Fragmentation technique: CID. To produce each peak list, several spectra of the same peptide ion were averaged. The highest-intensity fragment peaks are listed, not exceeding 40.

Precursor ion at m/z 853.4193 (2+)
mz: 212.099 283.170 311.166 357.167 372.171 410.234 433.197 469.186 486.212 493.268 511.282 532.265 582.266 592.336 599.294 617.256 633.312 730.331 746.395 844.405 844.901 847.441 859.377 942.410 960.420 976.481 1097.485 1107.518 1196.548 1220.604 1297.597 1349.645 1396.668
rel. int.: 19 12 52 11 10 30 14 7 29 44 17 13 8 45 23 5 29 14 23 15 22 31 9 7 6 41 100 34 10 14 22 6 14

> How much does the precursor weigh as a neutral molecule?
1704.824 Da, found by subtracting 1.00728 from the m/z and multiplying the difference by 2.

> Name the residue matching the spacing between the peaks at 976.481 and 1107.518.
The distance between the peaks is 131.037, which fits the residue mass of methionine (M), 131.040.

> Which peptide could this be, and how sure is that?
INEELMETLTVEER (prob. 99%)

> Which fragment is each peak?
976.481 → y8
1107.518 → y9
847.441 → y7
486.212 → b4
633.312 → y5
599.294 → b5
746.395 → y6
844.901 → prec-NH3++
844.405 → prec-H2O++
730.331 → b6
1220.604 → y10
433.197 → y3
532.265 → y4
357.167 → b3
372.171 → internal EEL
859.377 → b7
582.266 → b5-NH3
469.186 → b4-NH3
942.410 → b8-H2O
960.420 → b8
1349.645 → y11

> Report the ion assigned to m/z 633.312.
m/z 633.312 is assigned as y5, that is, the last 5 residues (TVEER), charge 1+.